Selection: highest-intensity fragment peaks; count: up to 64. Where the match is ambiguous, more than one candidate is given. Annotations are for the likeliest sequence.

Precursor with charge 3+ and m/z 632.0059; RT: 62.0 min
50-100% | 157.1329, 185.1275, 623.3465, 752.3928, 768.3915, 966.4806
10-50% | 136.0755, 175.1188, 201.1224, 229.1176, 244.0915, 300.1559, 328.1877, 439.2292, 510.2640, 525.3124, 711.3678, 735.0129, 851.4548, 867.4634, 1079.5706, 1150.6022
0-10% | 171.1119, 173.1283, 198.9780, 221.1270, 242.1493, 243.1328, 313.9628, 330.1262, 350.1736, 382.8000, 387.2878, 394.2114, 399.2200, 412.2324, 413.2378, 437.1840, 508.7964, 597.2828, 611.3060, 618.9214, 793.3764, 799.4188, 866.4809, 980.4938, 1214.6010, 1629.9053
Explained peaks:
136.0755: imm Y
157.1329: int(LA-CO)
175.1188: y1
185.1275: int(LA)
201.1224: int(LD-CO)
229.1176: int(LD)
243.1328: int(EI)
300.1559: int(ALD)
328.1877: int(LDV)
399.2200: b7-H2O++
413.2378: int(LALD)
439.2292: y3
510.2640: y4
623.3465: y5
752.3928: y6
851.4548: y7
966.4806: y8
1079.5706: y9
1150.6022: y10
Best match: [Carbamyl]-LMNTKLALDVEIATYR
Est. probability: 0.99
Mass error: -3.8 ppm
Cleavages seen: 9 of 15
Protein match: Keratin, type II cytoskeletal 5 (KRT5, P13647)
Residues: 456-471
Organism: Homo sapiens
Precursor neutral mass: 1892.996 Da
Order not fixed by the main ion series: L1-L6, T14-Y15

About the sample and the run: The origin of the sample is Homo sapiens. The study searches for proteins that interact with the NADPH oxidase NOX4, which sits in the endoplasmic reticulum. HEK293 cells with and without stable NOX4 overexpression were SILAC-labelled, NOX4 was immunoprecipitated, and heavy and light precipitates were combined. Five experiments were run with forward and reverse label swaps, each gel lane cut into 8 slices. Conditions of this sample: strain: HEK293; material: NOX4 co-immunoprecipitate from cell lysate; treatment: bait: anti-NOX4 antibody; mixed: NOX4 overexpressing versus control HEK293 cells; fraction: gel slice 01. Fragmentation: HCD.